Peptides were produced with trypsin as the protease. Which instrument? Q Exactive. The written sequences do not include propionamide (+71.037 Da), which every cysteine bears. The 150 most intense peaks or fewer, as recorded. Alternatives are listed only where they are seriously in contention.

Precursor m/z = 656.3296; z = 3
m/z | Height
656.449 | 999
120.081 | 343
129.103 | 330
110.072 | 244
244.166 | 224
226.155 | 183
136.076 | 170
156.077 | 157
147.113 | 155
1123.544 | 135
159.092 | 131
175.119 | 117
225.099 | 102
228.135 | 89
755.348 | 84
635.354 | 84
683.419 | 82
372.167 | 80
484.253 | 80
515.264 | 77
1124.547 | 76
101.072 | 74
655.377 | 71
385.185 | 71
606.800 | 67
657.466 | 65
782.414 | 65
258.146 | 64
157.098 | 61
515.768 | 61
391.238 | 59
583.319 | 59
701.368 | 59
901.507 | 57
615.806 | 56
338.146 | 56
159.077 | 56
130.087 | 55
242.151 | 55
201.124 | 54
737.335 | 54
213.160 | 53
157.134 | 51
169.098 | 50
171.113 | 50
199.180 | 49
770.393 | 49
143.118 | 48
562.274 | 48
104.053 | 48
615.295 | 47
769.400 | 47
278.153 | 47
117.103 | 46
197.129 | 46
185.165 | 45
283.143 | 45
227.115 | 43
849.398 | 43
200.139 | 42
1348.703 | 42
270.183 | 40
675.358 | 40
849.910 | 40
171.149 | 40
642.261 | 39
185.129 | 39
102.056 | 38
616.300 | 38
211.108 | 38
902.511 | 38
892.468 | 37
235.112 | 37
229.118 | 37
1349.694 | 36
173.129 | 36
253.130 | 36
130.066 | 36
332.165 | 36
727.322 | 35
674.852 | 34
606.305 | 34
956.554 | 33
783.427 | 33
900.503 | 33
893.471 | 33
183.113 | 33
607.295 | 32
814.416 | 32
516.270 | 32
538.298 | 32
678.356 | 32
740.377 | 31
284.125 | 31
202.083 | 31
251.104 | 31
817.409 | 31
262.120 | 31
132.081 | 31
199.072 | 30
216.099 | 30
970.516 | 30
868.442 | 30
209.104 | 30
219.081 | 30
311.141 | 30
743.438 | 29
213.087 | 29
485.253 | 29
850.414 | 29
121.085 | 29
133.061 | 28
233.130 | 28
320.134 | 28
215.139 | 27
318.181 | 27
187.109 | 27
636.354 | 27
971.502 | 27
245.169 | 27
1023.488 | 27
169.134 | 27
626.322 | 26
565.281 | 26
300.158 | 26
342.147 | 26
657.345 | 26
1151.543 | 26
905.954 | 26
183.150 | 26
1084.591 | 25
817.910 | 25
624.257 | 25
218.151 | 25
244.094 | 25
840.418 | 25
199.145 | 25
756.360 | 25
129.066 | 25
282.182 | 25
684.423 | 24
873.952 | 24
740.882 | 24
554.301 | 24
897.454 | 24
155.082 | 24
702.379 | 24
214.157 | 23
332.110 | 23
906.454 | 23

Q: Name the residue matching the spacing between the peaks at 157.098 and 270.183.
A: The gap amounts to 113.085; the matching residue is leucine or isoleucine (L/I) at residue mass 113.084.

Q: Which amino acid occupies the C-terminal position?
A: Arginine, written R.

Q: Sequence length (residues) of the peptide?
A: Peptide length = 17 residues.

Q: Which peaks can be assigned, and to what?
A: 175.119: y(1); 538.298: y(4); 635.354: y(5); 318.181: y(5)^2; 782.414: y(6); 897.454: y(7); 1123.544: y(9); 562.274: y(9)^2; 626.322: y(10)^2; 1348.703: y(11); 674.852: y(11)^2; 740.377: y(12)^2; 849.398: y(14)^2; 905.954: y(15)^2; 157.098: b(2); 270.183: b(3); 817.409: y(14)-CH4SO^2; 873.952: y(15)-CH4SO^2; 129.103: a(2); 332.165: int(LAM(ox)); 102.056: Imm-E; 104.053: Imm-M; 120.081: Imm-F; 136.076: Imm-Y; 121.085: Imm-F+i; 636.354: y(5)+i; 675.358: y(11)^2+i; 740.882: y(12)^2+i; 817.910: y(14)-CH4SO^2+i; 906.454: y(15)^2+i; 1124.547: y(9)+i

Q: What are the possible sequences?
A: {"GVLAM(ox)MPKPEDFPYTVR": "85%", "GVLAMM(ox)PKPEDFPYTVR": "10%"}